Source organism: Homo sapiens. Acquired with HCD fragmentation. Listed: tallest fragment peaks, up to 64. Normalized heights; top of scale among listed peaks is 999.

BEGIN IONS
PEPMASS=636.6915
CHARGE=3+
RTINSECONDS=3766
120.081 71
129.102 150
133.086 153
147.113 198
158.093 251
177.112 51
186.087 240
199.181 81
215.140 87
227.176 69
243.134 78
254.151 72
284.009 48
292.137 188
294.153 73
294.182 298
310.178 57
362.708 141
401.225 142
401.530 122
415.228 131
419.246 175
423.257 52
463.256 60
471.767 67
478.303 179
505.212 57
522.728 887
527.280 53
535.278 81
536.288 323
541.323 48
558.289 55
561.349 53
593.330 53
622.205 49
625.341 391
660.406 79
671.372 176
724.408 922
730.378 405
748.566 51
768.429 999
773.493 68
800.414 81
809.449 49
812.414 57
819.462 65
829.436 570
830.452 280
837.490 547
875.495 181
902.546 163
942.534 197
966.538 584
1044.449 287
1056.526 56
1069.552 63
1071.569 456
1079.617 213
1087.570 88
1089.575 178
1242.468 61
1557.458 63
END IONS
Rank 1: GTISKNEVLEIVM[Oxidation]AIFK
Probability: 0.99
Competing matches: nothing close
Molecular formula: C86H146N20O26S | Theoretical neutral mass: 1907.0438 Da | Precursor mass error: +4.7 ppm | Intensity explained: 55% | Protein: Recoverin (RCVRN, P35243) | Location: 115-131 | Neutral mass: 1907.053 Da
Annotated peaks:
120.081	imm. F
129.102	y1-18
147.113	y1
215.140	TI internal
243.134	LE internal
254.151	b3-18
294.182	y2
362.708	y6^2+
415.228	b8^2+
419.246	y7^2+
463.256	b9-17^2+
471.767	b9^2+
478.303	y4
527.280	b10-18^2+
536.288	b10^2+
625.341	y5
660.406	y6-64
724.408	y6
730.378	b7
773.493	y7-64
812.414	b8-17
829.436	b8
837.490	y7
875.495	y15^2+
942.534	b9
966.538	y8
1071.569	b10
1079.617	y9